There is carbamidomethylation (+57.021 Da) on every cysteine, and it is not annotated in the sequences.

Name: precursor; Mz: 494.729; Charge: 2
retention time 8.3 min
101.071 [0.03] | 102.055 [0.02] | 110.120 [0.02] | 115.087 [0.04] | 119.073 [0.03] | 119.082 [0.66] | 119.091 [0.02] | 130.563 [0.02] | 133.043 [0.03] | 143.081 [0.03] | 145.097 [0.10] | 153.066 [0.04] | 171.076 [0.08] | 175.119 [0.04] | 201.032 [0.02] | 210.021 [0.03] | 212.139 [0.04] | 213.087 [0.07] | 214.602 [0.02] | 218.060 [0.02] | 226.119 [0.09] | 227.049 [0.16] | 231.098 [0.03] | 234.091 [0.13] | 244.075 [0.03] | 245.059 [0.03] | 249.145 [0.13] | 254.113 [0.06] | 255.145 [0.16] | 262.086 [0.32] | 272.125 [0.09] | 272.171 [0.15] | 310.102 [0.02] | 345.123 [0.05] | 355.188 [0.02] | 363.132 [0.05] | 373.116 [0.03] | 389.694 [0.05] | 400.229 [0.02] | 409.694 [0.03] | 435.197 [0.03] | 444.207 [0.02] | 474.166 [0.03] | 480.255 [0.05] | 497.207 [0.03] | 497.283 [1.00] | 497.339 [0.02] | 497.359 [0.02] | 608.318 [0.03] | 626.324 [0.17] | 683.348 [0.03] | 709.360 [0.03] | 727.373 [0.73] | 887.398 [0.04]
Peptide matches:
1) TCTEPQPR | 99%
Share of listed intensity explained: 67%
Backbone bonds with an ion: 7 of 7
Protein match: Properdin-like (LOC106572045, A0A1S3MDI6)
Species: Salmo salar
Stretches of unproven order: none
Peak labels: 497.283 = y4; 727.373 = y6; 262.086 = b2; 626.324 = y5; 255.145 = y2-NH3; 272.171 = y2; 249.145 = y4++; 234.091 = a2; 226.119 = int(PQ); 213.087 = int(TE-H2O); 363.132 = b3; 480.255 = y4-NH3; 345.123 = b3-H2O; 175.119 = y1; 887.398 = y7; 244.075 = b2-H2O; 608.318 = y5-H2O; 101.071 = immonium Q; 474.166 = b4-H2O; 231.098 = int(TE); 435.197 = y7-H2O++; 133.043 = immonium C(cam); 709.360 = y6-H2O; 102.055 = immonium E; 355.188 = y6-H2O++; 400.229 = y3; 444.207 = y7++

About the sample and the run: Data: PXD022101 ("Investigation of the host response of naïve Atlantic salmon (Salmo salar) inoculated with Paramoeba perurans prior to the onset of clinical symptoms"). The biological source of the sample is Salmo salar. Recorded for this sample: material: blood serum. The peptides result from digestion with trypsin. Instrument used: Q Exactive. Fragmentation used: HCD.